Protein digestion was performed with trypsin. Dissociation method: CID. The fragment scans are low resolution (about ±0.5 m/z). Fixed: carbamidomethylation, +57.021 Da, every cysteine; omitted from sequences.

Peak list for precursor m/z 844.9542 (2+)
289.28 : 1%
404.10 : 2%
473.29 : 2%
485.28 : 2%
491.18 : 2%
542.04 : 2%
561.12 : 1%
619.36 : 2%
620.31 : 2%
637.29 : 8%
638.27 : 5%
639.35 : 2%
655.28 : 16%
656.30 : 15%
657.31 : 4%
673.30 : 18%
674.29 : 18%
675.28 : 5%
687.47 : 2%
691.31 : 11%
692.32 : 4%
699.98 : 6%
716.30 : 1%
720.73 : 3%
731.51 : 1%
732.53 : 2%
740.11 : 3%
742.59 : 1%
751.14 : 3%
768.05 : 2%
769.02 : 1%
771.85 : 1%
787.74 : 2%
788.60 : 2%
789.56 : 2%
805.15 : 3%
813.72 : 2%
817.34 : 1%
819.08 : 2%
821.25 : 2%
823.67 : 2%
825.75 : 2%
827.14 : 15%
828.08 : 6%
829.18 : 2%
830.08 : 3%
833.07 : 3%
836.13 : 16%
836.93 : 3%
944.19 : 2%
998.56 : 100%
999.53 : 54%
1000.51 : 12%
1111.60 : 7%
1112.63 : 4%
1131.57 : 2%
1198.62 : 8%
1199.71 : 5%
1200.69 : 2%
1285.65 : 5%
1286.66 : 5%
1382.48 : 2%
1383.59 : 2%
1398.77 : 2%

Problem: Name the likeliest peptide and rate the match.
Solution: TSNTSSIPITDIAVAAK 99%

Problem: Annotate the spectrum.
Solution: 673.30 = b7-H2O, 691.31 = b7, 692.32 = b7 isotope, 836.13 = parent-H2O++, 998.56 = y10, 999.53 = y10 isotope, 1111.60 = y11, 1112.63 = y11 isotope, 1198.62 = y12, 1199.71 = y12 isotope, 1285.65 = y13, 1286.66 = y13 isotope

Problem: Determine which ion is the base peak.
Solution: Assignment for m/z 998.56: y10, i.e. the last 10 residues (PITDIAVAAK), charge 1+.

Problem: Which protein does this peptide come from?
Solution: Hydroxyacyl-coenzyme A dehydrogenase, mitochondrial (CGI_10007699, K1PLM3), residues 139 to 155 (shared; other genes: 1).

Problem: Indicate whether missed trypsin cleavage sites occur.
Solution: No site was missed.

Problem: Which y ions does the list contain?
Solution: y10, y11, y12 and y13.